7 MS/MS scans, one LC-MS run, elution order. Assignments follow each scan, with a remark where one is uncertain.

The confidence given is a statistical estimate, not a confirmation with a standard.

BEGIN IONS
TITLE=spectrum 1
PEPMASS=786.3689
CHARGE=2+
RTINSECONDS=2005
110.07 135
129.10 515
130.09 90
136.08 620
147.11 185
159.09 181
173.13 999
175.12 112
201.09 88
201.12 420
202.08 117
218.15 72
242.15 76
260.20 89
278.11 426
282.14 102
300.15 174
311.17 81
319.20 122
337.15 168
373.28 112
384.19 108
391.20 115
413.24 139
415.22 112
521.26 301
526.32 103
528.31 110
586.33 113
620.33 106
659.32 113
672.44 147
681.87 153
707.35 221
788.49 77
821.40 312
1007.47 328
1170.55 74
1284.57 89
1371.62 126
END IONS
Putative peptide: SLSGGYWNSVSDTAK
Reliability: confident, 99%
Backbone bonds with an ion: 11 of 14
Source protein: Ribosomal protein S6 kinase alpha-3 (RPS6KA3, P51812)
Residues: 639-653
Stretches of unproven order: S1-L2, S11-D12
Peaks accounted for: 173.13 (a2) | 136.08 (imm. Y) | 129.10 (y1-H2O) | 278.11 (internal GGY) | 201.12 (b2) | 1007.47 (y9) | 821.40 (y8) | 521.26 (y5) | 707.35 (y7) | 147.11 (y1) | 159.09 (imm. W) | 1371.62 (y13) | 319.20 (y3) | 202.08 (internal NS) | 384.19 (b5-H2O) | 620.33 (y6) | 130.09 (y1-NH3) | 1284.57 (y12) | 1170.55 (y10) | 218.15 (y2)

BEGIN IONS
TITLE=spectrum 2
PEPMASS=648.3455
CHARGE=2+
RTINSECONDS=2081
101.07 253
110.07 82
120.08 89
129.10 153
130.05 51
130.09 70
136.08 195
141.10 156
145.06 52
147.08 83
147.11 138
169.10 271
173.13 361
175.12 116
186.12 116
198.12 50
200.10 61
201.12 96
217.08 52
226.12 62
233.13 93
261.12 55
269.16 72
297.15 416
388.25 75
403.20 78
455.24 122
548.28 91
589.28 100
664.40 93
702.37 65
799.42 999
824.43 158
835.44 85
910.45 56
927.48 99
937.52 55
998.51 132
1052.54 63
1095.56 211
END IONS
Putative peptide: SLPAQPLWNNR
Reliability: confident, 99%
Backbone bonds with an ion: 8 of 10
Source protein: Double-strand-break repair protein rad21 homolog (RAD21, O60216)
Residues: 374-384
Stretches of unproven order: S1-L2
Peaks accounted for: 799.42 (y6) | 297.15 (internal PAQ) | 173.13 (a2) | 169.10 (internal PA) | 101.07 (imm. Q) | 1095.56 (y9) | 141.10 (internal PA-CO) | 998.51 (y8) | 175.12 (y1) | 589.28 (y4) | 927.48 (y7) | 201.12 (b2) | 548.28 (y9++) | 403.20 (y3) | 702.37 (y5) | 226.12 (internal QP) | 200.10 (internal AQ) | 910.45 (y7-NH3) | 198.12 (internal QP-CO)

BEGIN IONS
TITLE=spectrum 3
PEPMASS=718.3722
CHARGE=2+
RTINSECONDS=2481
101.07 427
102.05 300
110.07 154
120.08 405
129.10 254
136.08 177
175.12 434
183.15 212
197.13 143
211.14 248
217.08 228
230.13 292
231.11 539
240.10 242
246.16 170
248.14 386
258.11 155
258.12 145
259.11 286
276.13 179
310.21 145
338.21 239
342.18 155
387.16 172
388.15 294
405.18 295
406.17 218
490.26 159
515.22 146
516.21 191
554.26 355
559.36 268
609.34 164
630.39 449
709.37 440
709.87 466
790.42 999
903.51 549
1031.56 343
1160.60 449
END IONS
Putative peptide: QFEQLC(cam)ASLLAR
Reliability: confident, 99%
Backbone bonds with an ion: 8 of 11
Source protein: Heat shock 70 kDa protein 4L (HSPA4L, O95757)
Residues: 305-316
Stretches of unproven order: Q1-F2, S8-L10
Peaks accounted for: 790.42 (y7) | 903.51 (y8) | 709.87 (precursor-H2O++ 13C) | 1160.60 (y10) | 630.39 (y6) | 709.37 (precursor-H2O++) | 175.12 (y1) | 101.07 (a1) | 120.08 (imm. F) | 248.14 (a2) | 1031.56 (y9) | 102.05 (imm. E) | 405.18 (b3) | 388.15 (b3-NH3) | 259.11 (b2-NH3) | 559.36 (y5) | 240.10 (internal EQ-H2O) | 516.21 (b4-NH3) | 276.13 (b2) | 387.16 (b3-H2O) | 246.16 (y2) | 258.11 (internal EQ) | 515.22 (b4-H2O) | 258.12 (b2-H2O)

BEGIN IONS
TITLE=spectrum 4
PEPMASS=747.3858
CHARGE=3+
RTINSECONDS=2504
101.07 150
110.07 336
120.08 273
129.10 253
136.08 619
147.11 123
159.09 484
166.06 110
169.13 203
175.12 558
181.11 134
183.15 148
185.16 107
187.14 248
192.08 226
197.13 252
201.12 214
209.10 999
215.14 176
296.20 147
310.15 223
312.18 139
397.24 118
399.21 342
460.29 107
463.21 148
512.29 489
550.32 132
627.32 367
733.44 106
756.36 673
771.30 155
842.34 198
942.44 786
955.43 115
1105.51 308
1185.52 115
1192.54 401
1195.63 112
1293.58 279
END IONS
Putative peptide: AHTKPVVTLTSYWEDISHR
Reliability: confident, 99%
Backbone bonds with an ion: 13 of 18
Source protein: Myoferlin (MYOF, Q9NZM1)
Residues: 635-653
Stretches of unproven order: A1-H2, K4-V7, T8-L9
Peaks accounted for: 209.10 (b2) | 942.44 (y7) | 756.36 (y6) | 136.08 (imm. Y) | 175.12 (y1) | 512.29 (y4) | 159.09 (imm. W) | 1192.54 (y9) | 627.32 (y5) | 399.21 (y3) | 110.07 (imm. H) | 1105.51 (y8) | 1293.58 (y10) | 197.13 (internal PV) | 187.14 (internal TL-CO) | 310.15 (b3) | 201.12 (internal VT) | 169.13 (internal PV-CO) | 215.14 (internal TL) | 463.21 (y7-NH3++) | 296.20 (internal PVV) | 312.18 (y2) | 181.11 (a2) | 397.24 (internal PVVT) | 733.44 (b7)

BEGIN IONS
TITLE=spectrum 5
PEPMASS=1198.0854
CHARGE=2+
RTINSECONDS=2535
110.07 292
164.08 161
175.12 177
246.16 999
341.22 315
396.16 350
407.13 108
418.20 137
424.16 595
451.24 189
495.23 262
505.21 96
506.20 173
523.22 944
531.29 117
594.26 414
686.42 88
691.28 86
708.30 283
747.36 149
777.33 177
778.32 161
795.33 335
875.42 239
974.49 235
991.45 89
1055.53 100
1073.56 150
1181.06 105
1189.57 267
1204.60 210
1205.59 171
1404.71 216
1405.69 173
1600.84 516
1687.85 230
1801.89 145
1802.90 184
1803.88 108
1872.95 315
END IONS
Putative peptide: NGN(deam)HVANSPVSIMVVQSEIGDAR
Reliability: possible, 55%
Could also be: N(deam)GNHVANSPVSIMVVQSEIGDAR, possible, 45%
Positional isomers that this scan does not fully resolve.
Source protein: Filamin-B (FLNB, O75369)
Residues: 1981-2003
Peaks accounted for under the best match: 246.16 (y2) | 523.22 (b5) | 424.16 (b4) | 1600.84 (y15) | 594.26 (b6) | 396.16 (a4) | 795.33 (b8) | 1872.95 (y18) | 110.07 (imm. H) | 708.30 (b7) | 1189.57 (precursor-NH3++) | 495.23 (a5) | 875.42 (y8) | 974.49 (y9) | 1687.85 (y16) | 1404.71 (y13) | 1204.60 (y11) | 1802.90 (y17 13C) | 175.12 (y1) | 777.33 (b8-H2O) | 506.20 (b5-NH3) | 778.32 (b8-NH3) | 1073.56 (y10) | 747.36 (y7) | 1801.89 (y17) | 418.20 (y4) | 531.29 (y5) | 407.13 (b4-NH3) | 1055.53 (y10-H2O) | 505.21 (b5-H2O) | 991.45 (b10) | 691.28 (b7-NH3)

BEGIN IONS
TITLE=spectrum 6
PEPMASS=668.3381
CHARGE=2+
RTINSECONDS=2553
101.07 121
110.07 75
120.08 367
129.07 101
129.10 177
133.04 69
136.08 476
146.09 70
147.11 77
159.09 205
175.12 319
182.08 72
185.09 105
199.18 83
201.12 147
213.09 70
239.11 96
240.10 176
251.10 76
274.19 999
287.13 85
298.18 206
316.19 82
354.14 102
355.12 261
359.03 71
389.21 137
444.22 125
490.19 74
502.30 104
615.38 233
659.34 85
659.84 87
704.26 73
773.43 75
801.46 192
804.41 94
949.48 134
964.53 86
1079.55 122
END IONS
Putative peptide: QQDYWLIDVR
Reliability: confident, 99%
Backbone bonds with an ion: 8 of 9
Source protein: Aminopeptidase N (ANPEP, P15144)
Residues: 597-606
Stretches of unproven order: none
Peaks accounted for: 274.19 (y2) | 136.08 (imm. Y) | 175.12 (y1) | 355.12 (b3-NH3) | 615.38 (y5) | 159.09 (imm. W) | 801.46 (y6) | 240.10 (b2-NH3) | 389.21 (y3) | 1079.55 (y8) | 101.07 (a1) | 502.30 (y4) | 354.14 (b3-H2O) | 239.11 (b2-H2O) | 659.84 (precursor-H2O++ 13C) | 964.53 (y7) | 659.34 (precursor-H2O++) | 704.26 (b5-NH3)

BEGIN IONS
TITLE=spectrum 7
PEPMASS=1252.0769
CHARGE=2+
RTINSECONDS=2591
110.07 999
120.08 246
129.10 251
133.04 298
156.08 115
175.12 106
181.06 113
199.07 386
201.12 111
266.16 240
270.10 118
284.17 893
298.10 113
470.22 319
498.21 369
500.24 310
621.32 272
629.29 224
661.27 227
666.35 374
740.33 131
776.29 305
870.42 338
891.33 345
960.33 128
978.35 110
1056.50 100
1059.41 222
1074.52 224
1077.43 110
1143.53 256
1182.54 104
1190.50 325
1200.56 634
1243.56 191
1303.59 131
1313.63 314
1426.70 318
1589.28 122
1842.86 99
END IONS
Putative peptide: SLC(cam)HYDDSVLLGSWLQETDHK
Reliability: confident, 99%
Backbone bonds with an ion: 15 of 20
Source protein: HEAT repeat-containing protein 5B (HEATR5B, Q9P2D3)
Residues: 716-736
Stretches of unproven order: S1-L2, C3-H4, L15-Q16, T18-D19, H20-K21
Peaks accounted for: 110.07 (imm. H) | 284.17 (y2) | 1200.56 (y10) | 498.21 (b4) | 891.33 (b7) | 870.42 (y7) | 1190.50 (b10) | 1426.70 (y12) | 1313.63 (y11) | 500.24 (y4) | 776.29 (b6) | 133.04 (imm. C(cam)) | 1143.53 (y9) | 129.10 (y1-H2O) | 266.16 (y2-H2O) | 661.27 (b5) | 629.29 (y5) | 1059.41 (b9-H2O) | 1243.56 (precursor-NH3++) | 1303.59 (b11) | 960.33 (b8-H2O) | 298.10 (internal C(cam)H) | 201.12 (b2) | 1077.43 (b9) | 978.35 (b8) | 1182.54 (y10-H2O) | 1056.50 (y8) | 1842.86 (y16)

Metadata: Sample origin: Homo sapiens. Sample details: run type: fraction series; strain: HCCLM3; material: cells; health: hepatocellular carcinoma; method: Q Exactive, data-dependent LC-MS/MS. Fragmentation | HCD.